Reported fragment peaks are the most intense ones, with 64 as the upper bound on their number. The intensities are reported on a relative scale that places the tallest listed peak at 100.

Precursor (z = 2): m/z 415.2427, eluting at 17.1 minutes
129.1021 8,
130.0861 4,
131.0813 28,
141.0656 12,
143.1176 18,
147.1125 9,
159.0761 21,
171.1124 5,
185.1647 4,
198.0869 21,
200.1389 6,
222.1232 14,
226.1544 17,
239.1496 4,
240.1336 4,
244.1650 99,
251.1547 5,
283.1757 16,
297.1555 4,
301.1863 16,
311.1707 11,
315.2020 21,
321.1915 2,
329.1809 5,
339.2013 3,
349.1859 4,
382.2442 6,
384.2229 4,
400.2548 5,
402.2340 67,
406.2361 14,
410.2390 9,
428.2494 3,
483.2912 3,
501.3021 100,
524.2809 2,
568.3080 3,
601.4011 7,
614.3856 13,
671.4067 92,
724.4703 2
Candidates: {"GTGIVSAPK": 0.99}
Mods: none
Elemental formula: C36H64N10O12
Theoretical neutral mass: 828.4705 Da
Precursor mass error: +0.4 ppm
Cleavages seen: 7 of 8
Protein: Small ribosomal subunit protein uS5 (SS50377_16157, V6LHQ5)
Organism: Spironucleus salmonicida
Fragment ions: 129.1021 y1-H2O, 130.0861 y1-NH3, 131.0813 a2, 141.0656 b2-H2O, 143.1176 int(GI-CO), 147.1125 y1, 159.0761 b2, 171.1124 int(GI), 198.0869 b3-H2O, 226.1544 y2-H2O, 244.1650 y2, 251.1547 y5++, 301.1863 a4, 311.1707 b4-H2O, 315.2020 y3, 329.1809 b4, 384.2229 y4-H2O, 400.2548 a5, 402.2340 y4, 406.2361 parent-H2O++, 410.2390 b5-H2O, 428.2494 b5, 483.2912 y5-H2O, 501.3021 y5, 568.3080 b7-H2O, 614.3856 y6, 671.4067 y7

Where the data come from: Biological source: Spironucleus salmonicida. Sample conditions: extract: native anti-HA co-immunoprecipitation eluate. Peptides were produced with trypsin as the protease. Instrument = Orbitrap Fusion Lumos.